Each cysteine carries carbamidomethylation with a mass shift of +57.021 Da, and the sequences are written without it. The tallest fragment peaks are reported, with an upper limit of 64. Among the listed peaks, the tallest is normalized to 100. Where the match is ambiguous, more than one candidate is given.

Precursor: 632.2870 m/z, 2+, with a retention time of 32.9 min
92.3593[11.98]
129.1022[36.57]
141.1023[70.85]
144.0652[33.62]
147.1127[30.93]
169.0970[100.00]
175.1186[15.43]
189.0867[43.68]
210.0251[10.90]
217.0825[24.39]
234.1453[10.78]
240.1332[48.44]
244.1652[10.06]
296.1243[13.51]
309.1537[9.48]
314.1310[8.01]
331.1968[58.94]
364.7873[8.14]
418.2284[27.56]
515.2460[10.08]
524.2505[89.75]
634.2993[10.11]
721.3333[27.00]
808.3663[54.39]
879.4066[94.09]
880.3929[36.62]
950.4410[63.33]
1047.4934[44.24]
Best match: DTPAASSSESPSK
How sure: 99%
Elemental formula: C50H82N14O24 | Calculated monoisotopic mass: 1262.5626 Da | Matched intensity: 86% | Backbone bonds with an ion: 10 of 12 | Protein's organism: Glycine max | Neutral mass: 1262.559 Da | Residues whose order the peaks leave open: D1-T2, S8-E9
Peak annotations: y(1)-18 129.1022; int(PA-28) 141.1023; y(1) 147.1127; int(PA) 169.0970; a(2) 189.0867; b(2) 217.0825; y(2) 234.1453; int(PAA) 240.1332; b(3)-18 296.1243; b(3) 314.1310; y(3) 331.1968; y(4) 418.2284; y(11)-18^2 515.2460; y(11)^2 524.2505; y(6) 634.2993; y(7) 721.3333; y(8) 808.3663; y(9) 879.4066; y(10) 950.4410; y(11) 1047.4934

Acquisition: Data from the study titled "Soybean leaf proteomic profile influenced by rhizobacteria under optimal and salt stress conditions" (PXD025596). The specimen is from Glycine max. Sample details: material: leaf; setting: growth chamber, vermiculite; time: 28 days after planting. The proteins were cleaved with trypsin. Instrument | Q Exactive HF.